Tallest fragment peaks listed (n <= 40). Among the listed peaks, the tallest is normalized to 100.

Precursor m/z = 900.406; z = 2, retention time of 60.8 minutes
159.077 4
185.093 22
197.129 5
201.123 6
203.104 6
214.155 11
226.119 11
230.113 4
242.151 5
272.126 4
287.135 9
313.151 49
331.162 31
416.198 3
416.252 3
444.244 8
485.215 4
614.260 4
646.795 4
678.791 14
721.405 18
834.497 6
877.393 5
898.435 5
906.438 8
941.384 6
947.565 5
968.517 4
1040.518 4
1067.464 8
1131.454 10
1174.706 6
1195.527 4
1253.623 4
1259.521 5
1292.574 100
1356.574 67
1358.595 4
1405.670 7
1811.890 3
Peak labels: y3 +YM[+15.9949]R (485.215), y4 +E (614.260), y6 +C[+125.0477]V (941.384), y7 +W[+3.9949] (1131.454), y8 +Q (1259.521), y9 +P (1356.574), y9^2 (678.791), b2 +TT (203.104), b3 +Q (331.162), b4 +I (444.244), y6-CH4SO (877.393), y7-CH4SO (1067.464), y8-CH4SO (1195.527), y9-CH4SO (1292.574), y9-CH4SO^2 (646.795), b2-H2O (185.093), b3-H2O (313.151), a4 (416.252), internal QI-CO (214.155), internal PQ (226.119), internal TQ (230.113), internal QI (242.151)
Candidate peptides:
  TTQIPQW[+3.9949]C[+125.0477]VEYM[+15.9949]R (about even)

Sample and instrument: Sample from Homo sapiens. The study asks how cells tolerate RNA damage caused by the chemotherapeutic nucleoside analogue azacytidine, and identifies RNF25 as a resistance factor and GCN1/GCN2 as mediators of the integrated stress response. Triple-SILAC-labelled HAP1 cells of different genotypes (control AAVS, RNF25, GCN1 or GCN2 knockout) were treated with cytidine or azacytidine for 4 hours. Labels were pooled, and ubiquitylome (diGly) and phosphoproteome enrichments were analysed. The sample: strain: HAP1; material: cells; dose: 5 µM; time: 4 hours; extract: diGly (ubiquitin remnant) peptide enrichment. Peptides were produced with trypsin as the protease. The fragmentation method was HCD, and the measurements were made on Q Exactive Plus.